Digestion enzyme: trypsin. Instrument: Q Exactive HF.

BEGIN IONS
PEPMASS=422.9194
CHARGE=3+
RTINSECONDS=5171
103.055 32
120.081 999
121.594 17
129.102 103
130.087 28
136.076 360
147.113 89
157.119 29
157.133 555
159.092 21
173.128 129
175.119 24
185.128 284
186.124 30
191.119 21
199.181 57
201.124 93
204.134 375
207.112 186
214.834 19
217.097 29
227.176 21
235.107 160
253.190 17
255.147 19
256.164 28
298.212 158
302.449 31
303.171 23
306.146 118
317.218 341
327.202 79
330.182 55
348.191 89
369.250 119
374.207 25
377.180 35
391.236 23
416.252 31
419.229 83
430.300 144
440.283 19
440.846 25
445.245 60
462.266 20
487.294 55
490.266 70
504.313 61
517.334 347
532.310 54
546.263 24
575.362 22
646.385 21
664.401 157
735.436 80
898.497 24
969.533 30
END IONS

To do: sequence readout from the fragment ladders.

The 3+ precursor ion, m/z 422.9194, has neutral mass 1265.736 Da.

y-ion series, C-terminus onward, starting at 19.018 (water plus a proton):
y1 147.113: +128.095 = K
y2 204.134: +57.021 = G
y3 317.218: +113.084 = L/I
y4 430.300: +113.082 = L/I
y5 517.334: +87.034 = S
y6 664.401: +147.067 = F
y7 735.436: +71.035 = A
y8 898.497: +163.061 = Y
y9 969.533: +71.036 = A
The whole peptide (MH+) lies 297.21 above the last y ion, matching a gap of unknown composition

The b series goes from the N-terminus, and its starting value is a proton (1.007):
b2 185.128: +184.121 = a gap that fits A + L/I (order open)
b3 298.212: +113.084 = L/I
b4 369.250: +71.038 = A
b5 532.310: +163.060 = Y

Together the steps give <gap 184.121>LAYAFSLLGK, with each open stretch written as its mass. I and L are not distinguished.

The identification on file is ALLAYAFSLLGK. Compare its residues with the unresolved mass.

The gap of 184.121 is AL, calculated 184.121.
Calculated mass 1265.738 Da; observed 1265.736 Da.

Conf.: 99%
Identified fragments: immonium F at 120.08, y1-18 at 129.10, y1-17 at 130.09, immonium Y at 136.08, y1 at 147.11, a2 at 157.13, int. SL-28 at 173.13, b2 at 185.13, y2-18 at 186.12, int. LL-28 at 199.18, int. SL at 201.12, y2 at 204.13, int. AY-28 at 207.11, int. LL at 227.18, int. AY at 235.11, b3 at 298.21, int. AYA at 306.15, y3 at 317.22, int. LAY at 348.19, b4 at 369.25, int. LAYA at 419.23, y4 at 430.30, a5 at 504.31, y5 at 517.33, b5 at 532.31, y6-18 at 646.39, y6 at 664.40, y7 at 735.44, y8 at 898.50, y9 at 969.53